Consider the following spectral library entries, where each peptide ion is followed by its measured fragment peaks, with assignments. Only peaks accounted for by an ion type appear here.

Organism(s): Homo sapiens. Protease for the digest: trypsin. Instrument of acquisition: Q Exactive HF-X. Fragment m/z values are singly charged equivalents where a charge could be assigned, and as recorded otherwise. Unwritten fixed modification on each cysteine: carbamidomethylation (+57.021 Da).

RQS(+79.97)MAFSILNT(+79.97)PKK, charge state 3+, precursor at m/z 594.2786
m/z: 226.156 | I: 19 (internal-PK)
m/z: 228.134 | I: 7 (internal-LN)
m/z: 354.189 | I: 16 (b3-H3PO4)
m/z: 372.262 | I: 33 (y3)
m/z: 395.689 | I: 7 (b7-H3PO4++)
m/z: 455.299 | I: 28 (y4-H3PO4)
m/z: 485.228 | I: 52 (b4-H3PO4)
m/z: 556.269 | I: 34 (b5-H3PO4)
m/z: 569.343 | I: 39 (y5-H3PO4)
m/z: 583.207 | I: 13 (b4)
m/z: 654.245 | I: 100 (b5)
m/z: 667.321 | I: 27 (y5)
m/z: 682.425 | I: 35 (y6-H3PO4)
m/z: 703.336 | I: 17 (b6-H3PO4)
m/z: 780.406 | I: 62 (y6)
m/z: 790.376 | I: 10 (b7-H3PO4)
m/z: 795.508 | I: 10 (y7-H3PO4)
m/z: 801.321 | I: 17 (b6)
m/z: 870.336 | I: 69 (b7-H2O)
m/z: 882.540 | I: 17 (y8-H3PO4)
m/z: 893.496 | I: 19 (y7)
m/z: 980.527 | I: 32 (y8)
m/z: 983.420 | I: 6 (b8-H2O)
Assignment confidence: 0.99